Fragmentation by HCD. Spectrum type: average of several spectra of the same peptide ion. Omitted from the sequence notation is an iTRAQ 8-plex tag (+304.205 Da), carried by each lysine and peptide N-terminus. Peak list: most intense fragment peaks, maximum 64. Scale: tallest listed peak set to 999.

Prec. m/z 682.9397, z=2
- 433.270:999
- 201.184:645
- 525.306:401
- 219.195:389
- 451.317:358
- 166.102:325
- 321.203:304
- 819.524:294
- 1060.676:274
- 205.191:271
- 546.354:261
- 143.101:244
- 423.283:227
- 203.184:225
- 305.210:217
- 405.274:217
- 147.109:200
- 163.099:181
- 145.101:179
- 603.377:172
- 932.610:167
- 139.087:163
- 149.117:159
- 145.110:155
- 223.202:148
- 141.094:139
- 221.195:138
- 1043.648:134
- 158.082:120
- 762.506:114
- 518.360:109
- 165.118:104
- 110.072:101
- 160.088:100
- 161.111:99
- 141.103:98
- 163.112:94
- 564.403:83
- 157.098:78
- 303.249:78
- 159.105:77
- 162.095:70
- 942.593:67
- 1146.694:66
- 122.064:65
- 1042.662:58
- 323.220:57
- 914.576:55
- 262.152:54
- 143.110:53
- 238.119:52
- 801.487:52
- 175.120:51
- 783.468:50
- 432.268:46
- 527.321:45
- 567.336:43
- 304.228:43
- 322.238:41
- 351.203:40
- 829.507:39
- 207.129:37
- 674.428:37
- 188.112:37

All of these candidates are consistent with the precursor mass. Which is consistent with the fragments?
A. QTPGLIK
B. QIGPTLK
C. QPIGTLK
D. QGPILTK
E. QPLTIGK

(B)
Count the b and y ions that match: 6 for A, 10 for B, 6 for C, 4 for D and 4 for E.

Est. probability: 0.99
Annotation:
305.210 intact tag
405.274 a1
433.270 b1
451.317 y1
518.360 a2
546.354 b2
564.403 y2
603.377 b3
674.428 precursor-NH3++
762.506 y4
783.468 b5-H2O
801.487 b5
819.524 y5
914.576 b6
932.610 y6